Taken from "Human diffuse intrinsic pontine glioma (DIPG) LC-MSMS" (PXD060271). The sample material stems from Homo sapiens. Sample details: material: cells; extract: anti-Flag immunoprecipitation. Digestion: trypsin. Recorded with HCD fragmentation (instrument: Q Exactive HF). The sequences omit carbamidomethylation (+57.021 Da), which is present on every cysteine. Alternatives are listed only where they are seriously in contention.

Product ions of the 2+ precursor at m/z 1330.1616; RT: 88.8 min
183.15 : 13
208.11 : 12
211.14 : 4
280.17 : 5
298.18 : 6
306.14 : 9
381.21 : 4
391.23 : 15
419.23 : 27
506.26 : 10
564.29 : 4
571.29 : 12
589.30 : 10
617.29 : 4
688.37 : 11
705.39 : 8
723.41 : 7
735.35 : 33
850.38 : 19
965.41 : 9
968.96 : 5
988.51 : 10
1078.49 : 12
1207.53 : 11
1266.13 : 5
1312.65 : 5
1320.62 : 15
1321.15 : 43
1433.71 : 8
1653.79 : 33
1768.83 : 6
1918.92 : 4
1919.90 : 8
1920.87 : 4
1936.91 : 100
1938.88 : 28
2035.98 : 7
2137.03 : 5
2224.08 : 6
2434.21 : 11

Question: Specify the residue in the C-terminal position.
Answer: Arginine, symbol R.

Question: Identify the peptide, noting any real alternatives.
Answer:
#1 QPPLSTVPADGYILELDDGNGGQFR, probability 0.99

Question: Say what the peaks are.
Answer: 183.15 -> internal-PL-CO, 208.11 -> b2-H2O, 211.14 -> internal-PL, 280.17 -> internal-PLS-H2O, 298.18 -> internal-PLS, 306.14 -> b3-NH3, 419.23 -> b4-NH3, 506.26 -> b5-NH3, 564.29 -> y5, 617.29 -> internal-PADGYI, 705.39 -> b7-H2O, 723.41 -> b7, 735.35 -> y7, 850.38 -> y8, 965.41 -> y9, 968.96 -> y18++, 988.51 -> b10-H2O, 1078.49 -> y10, 1207.53 -> y11, 1266.13 -> y24++, 1320.62 -> y12, 1321.15 -> precursor-H2O++, 1433.71 -> y13, 1653.79 -> y15, 1768.83 -> y16, 1919.90 -> y18-NH3, 1936.91 -> y18, 2035.98 -> y19, 2137.03 -> y20, 2224.08 -> y21, 2434.21 -> y23

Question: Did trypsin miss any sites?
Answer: No site was missed.